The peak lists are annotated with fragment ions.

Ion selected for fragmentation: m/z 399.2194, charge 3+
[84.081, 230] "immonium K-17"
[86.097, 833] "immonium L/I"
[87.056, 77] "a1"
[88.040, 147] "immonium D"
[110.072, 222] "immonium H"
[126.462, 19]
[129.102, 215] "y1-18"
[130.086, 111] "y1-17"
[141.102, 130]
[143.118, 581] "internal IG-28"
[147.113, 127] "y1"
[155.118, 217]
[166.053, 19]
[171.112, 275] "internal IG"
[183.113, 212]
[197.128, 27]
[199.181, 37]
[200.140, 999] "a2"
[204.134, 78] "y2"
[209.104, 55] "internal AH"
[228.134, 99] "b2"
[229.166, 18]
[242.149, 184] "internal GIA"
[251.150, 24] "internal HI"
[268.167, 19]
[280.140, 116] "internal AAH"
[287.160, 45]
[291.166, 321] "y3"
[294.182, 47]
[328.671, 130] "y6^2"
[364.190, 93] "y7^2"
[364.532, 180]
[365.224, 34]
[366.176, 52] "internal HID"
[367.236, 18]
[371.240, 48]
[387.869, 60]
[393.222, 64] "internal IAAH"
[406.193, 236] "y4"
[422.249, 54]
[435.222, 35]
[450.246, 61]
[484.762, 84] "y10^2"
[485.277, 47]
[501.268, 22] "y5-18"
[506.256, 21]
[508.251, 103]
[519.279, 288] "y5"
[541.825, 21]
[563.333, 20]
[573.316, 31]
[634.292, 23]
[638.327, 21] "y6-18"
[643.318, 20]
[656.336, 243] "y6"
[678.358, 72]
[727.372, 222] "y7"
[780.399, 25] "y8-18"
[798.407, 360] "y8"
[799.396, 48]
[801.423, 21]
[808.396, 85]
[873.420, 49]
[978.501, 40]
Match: NIGIAAHIDSGK
Conf.: very strong, 99%
PTMs: none | Chemical formula: C51H86N16O17 | Monoisotopic mass: 1194.6357 Da | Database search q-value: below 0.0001 | Protein match: Elongation factor G, mitochondrial (MEF1, A0A8S9A0X7) | Protein's organism: Sordaria macrospora | Measured neutral mass: 1194.636 Da | Residues the ladder does not order: N1-I2, G3-I4

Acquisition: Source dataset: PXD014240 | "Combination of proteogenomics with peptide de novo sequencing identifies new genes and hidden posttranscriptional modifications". The specimen is from Sordaria macrospora. The sample: strain: R19027 (wild type); genotype: wild type; genome: PRJNA391581; material: mycelium; time: 7 days; medium: BMM liquid medium; method: trypsin digestion, pH 8. The digest was prepared with trypsin.